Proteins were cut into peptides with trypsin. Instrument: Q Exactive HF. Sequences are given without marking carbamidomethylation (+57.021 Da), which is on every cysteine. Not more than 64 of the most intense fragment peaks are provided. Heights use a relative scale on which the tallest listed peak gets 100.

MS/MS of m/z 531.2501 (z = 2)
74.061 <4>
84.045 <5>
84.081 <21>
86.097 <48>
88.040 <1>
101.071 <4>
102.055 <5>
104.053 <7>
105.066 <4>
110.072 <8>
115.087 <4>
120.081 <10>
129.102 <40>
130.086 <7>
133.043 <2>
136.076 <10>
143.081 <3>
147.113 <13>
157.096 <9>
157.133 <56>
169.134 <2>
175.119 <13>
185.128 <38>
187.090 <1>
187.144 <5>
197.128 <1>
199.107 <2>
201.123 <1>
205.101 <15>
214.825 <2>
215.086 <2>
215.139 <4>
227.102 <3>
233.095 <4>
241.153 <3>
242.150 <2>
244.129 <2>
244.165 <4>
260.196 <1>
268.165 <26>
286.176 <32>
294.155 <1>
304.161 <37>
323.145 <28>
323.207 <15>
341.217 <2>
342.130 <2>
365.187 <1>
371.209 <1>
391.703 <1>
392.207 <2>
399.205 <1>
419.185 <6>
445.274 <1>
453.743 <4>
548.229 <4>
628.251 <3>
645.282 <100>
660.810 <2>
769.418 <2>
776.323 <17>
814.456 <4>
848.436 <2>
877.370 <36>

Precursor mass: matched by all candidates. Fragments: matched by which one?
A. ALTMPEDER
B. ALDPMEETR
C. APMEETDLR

Answer: A
Totals of matched b and y ions: 10 for A, 3 for B and 1 for C.

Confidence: confident
Labelled peaks:
74.061 imm T
84.045 imm E-H2O
86.097 imm L/I
88.040 imm D
102.055 imm E
104.053 imm M
157.133 a2
175.119 y1
185.128 b2
187.144 internal-LT-CO
197.128 internal-LT-H2O
199.107 internal-PE-CO
205.101 internal-TM-CO
215.086 internal-TM-H2O
215.139 internal-LT
227.102 internal-PE
233.095 internal-TM
268.165 b3-H2O
286.176 b3
304.161 y2
323.145 y5++
342.130 internal-PED
399.205 b4-H2O
419.185 y3
548.229 y4
628.251 y5-NH3
645.282 y5
776.323 y6
877.370 y7